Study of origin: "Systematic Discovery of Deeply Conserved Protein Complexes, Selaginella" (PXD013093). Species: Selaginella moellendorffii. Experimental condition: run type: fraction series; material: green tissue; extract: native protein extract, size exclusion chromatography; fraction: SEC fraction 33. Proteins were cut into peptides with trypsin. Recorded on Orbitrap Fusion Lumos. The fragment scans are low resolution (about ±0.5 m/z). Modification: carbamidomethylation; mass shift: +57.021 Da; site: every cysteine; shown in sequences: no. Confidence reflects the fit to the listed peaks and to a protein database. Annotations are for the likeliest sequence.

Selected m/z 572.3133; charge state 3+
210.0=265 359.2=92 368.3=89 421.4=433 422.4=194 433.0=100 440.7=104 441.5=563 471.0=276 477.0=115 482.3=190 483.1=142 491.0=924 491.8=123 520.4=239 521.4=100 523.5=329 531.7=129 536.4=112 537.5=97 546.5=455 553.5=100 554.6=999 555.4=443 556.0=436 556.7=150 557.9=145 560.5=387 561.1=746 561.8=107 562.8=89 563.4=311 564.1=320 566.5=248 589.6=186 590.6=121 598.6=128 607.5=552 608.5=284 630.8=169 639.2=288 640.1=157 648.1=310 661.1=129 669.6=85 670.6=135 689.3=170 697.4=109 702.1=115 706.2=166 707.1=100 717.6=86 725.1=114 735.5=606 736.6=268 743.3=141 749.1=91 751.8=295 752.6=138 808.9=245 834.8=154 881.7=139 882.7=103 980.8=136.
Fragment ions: 421.4 (y(3)) | 520.4 (y(4)) | 607.5 (y(5)) | 735.5 (y(6)) | 368.3 (y(6)^2) | 523.5 (y(9)^2) | 702.1 (y(12)^2) | 751.8 (y(13)^2) | 670.6 (b(6)) | 491.0 (b(9)^2) | 598.6 (b(11)^2) | 648.1 (b(12)^2) | 697.4 (b(13)^2) | 441.5 (b(8)^2 or b(4)) | 566.5 (parent-18^3) | 521.4 (y(4) M+1) | 608.5 (y(5) M+1) | 736.6 (y(6) M+1)
Proposed peptides: {"VNVKDNPNVQSVVFR": "firm"}
Elemental formula: C75H123N23O23 | Error: +1.1 ppm | Intensity explained: 37% | Bonds covered: 8 of 14 | Species: Selaginella moellendorffii | Observed mass: 1713.918 Da